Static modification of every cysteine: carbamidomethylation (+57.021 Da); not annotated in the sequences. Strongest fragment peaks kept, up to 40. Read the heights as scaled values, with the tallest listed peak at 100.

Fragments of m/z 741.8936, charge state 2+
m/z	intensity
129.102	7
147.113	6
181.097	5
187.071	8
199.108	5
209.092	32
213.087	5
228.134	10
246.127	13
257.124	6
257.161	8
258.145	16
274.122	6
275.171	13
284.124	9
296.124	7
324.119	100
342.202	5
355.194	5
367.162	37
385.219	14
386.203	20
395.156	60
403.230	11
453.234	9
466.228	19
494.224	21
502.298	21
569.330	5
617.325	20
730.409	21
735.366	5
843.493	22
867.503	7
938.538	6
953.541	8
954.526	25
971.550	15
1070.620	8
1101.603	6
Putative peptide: EPDAVQLLDVQQK
Certainty: 0.99
Matched intensity: 80%
Backbone bonds with an ion: 9 of 12
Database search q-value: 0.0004
Neutral mass: 1481.773 Da
Order not fixed by the main ion series: E1-A4
Peak labels:
b3-H2O: 324.119
b4-H2O: 395.156
b2-H2O: 209.092
y8-NH3: 954.526
y7: 843.493
y6: 730.409
b5-H2O: 494.224
y4: 502.298
y5: 617.325
y3-NH3: 386.203
y2-NH3: 258.145
y8: 971.550
y3-H2O: 385.219
y2: 275.171
y3: 403.230
internal-VQ: 228.134
internal-PDA: 284.124
y9: 1070.620
internal-DA: 187.071
y2-H2O: 257.161
y8-H2O: 953.541
y1-H2O: 129.102
y1: 147.113
internal-QQ: 257.124
a2: 199.108
b7-H2O: 735.366
internal-LLD: 342.202
internal-PD: 213.087

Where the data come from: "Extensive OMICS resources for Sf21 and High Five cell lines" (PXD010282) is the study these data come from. The study covers Spodoptera frugiperda and Trichoplusia ni. Proteolysis was carried out with trypsin. Fragment m/z values are singly charged equivalents where a charge could be assigned, and as recorded otherwise.